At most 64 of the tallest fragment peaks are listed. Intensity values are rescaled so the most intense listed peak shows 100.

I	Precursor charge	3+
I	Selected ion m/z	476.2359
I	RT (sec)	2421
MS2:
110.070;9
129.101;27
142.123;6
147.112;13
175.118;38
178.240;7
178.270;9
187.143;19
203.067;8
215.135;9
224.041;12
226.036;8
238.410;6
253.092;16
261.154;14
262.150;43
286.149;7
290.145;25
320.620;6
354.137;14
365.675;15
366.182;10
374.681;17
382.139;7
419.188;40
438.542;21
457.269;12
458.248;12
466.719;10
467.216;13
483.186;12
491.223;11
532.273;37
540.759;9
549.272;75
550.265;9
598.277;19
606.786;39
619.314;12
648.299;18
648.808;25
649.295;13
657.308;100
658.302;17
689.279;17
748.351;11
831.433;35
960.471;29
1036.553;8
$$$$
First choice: ITDHEGNKIEDR - 99%
Modifications: none; Calculated mass: 1425.6848 Da; Error: +0.7 ppm; Intensity explained: 60%; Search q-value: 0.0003; Precursor neutral mass: 1425.686 Da; Residues the ladder does not order: G6-K8
What each peak is: imm(H) (110.070), y1 (175.118), a2 (187.143), b2 (215.135), int DH (253.092), y2 (290.145), y3 (419.188), y11+++ (438.542), b4 (467.216), int TDHE (483.186), y4 (532.273), y9-NH3++ (540.759), y9++ (549.272), y10-NH3++ (598.277), y10++ (606.786), y11-H2O++ (648.299), y11++ (657.308), y7 (831.433), y8 (960.471)

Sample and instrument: Recorded for this sample: organism: Saccharomyces cerevisiae. Digest: trypsin. Fragmentation mode: HCD.